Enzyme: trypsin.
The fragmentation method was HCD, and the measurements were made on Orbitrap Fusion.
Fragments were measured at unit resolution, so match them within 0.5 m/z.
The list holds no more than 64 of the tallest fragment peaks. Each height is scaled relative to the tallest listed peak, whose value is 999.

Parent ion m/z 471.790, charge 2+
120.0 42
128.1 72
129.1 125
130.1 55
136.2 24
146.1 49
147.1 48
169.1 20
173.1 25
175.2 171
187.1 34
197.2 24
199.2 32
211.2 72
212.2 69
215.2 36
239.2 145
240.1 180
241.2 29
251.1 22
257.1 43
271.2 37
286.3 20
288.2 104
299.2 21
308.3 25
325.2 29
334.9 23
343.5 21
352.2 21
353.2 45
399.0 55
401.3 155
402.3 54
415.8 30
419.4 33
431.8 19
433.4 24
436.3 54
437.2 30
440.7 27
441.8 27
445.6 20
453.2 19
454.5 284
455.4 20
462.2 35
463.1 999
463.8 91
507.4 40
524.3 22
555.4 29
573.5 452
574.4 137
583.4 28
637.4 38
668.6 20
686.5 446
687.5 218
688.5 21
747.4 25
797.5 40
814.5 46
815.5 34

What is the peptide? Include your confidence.
QQLTALIR
P(correct): 0.99
Other candidates: none

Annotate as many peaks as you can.
463.1 = precursor-H2O++, 573.5 = y5, 686.5 = y6, 687.5 = y6 isotope, 240.1 = b2-NH3, 175.2 = y1, 401.3 = y3, 239.2 = b2-H2O, 574.4 = y5 isotope, 288.2 = y2, 402.3 = y3 isotope, 814.5 = y7, 353.2 = b3-NH3, 257.1 = b2, 797.5 = y7-NH3, 637.4 = b6-H2O, 271.2 = y2-NH3, 555.4 = y5-H2O, 524.3 = b5-H2O, 352.2 = b3-H2O, 453.2 = b4-H2O

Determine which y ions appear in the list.
y1, y2, y3, y5, y6 and y7.

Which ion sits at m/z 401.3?
Assignment for m/z 401.3: y3, i.e. the last 3 residues (LIR), charge 1+.